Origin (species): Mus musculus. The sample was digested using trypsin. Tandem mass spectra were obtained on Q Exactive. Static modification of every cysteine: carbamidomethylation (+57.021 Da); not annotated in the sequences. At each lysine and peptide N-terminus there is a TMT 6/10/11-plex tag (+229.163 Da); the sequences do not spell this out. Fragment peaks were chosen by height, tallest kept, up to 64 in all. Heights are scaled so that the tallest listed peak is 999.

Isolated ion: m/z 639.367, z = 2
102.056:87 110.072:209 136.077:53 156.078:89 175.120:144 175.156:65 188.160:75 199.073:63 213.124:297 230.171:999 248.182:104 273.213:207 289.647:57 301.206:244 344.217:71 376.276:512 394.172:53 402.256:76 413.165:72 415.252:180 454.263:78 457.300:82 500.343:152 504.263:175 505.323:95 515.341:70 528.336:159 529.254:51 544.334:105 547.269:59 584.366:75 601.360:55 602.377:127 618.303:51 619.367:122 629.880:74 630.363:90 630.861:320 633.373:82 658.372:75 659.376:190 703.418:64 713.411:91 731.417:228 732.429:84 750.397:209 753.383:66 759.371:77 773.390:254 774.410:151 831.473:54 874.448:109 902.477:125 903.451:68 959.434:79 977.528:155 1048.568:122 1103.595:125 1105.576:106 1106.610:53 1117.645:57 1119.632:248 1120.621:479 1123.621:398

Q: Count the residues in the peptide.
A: A total of 7 residues.

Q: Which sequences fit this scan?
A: ANIMNEK
Match confidence: 98%
Competing matches: n/a

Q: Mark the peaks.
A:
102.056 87 immonium E
110.072 209 ?
136.077 53 ?
156.078 89 ?
175.120 144 ?
175.156 65 ?
188.160 75 ?
199.073 63 ?
213.124 297 ?
230.171 999 whole tag
248.182 104 ?
273.213 207 a1
289.647 57 ?
301.206 244 b1
344.217 71 ?
376.276 512 y1
394.172 53 ?
402.256 76 ?
413.165 72 ?
415.252 180 b2
454.263 78 ?
457.300 82 ?
500.343 152 a3
504.263 175 ?
505.323 95 y2
515.341 70 ?
528.336 159 b3
529.254 51 ?
544.334 105 ?
547.269 59 ?
584.366 75 ?
601.360 55 y3-H2O
602.377 127 ?
618.303 51 ?
619.367 122 y3
629.880 74 ?
630.363 90 precursor-H2O^2
630.861 320 precursor-NH3^2
633.373 82 ?
658.372 75 ?
659.376 190 b4
703.418 64 ?
713.411 91 ?
731.417 228 ?
732.429 84 ?
750.397 209 y4
753.383 66 ?
759.371 77 ?
773.390 254 ?
774.410 151 ?
831.473 54 ?
874.448 109 ?
902.477 125 b6
903.451 68 ?
959.434 79 ?
977.528 155 y6
1048.568 122 ?
1103.595 125 ?
1105.576 106 ?
1106.610 53 ?
1117.645 57 ?
1119.632 248 ?
1120.621 479 ?
1123.621 398 ?

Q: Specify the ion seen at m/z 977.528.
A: That's y6 at m/z 977.528, in other words the last 6 residues (NIMNEK), charge 1+.

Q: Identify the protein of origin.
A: Sodium-dependent neutral amino acid transporter SLC6A17 (Slc6a17, Q8BJI1), residues 359 to 365.

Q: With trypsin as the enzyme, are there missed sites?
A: No missed cleavages.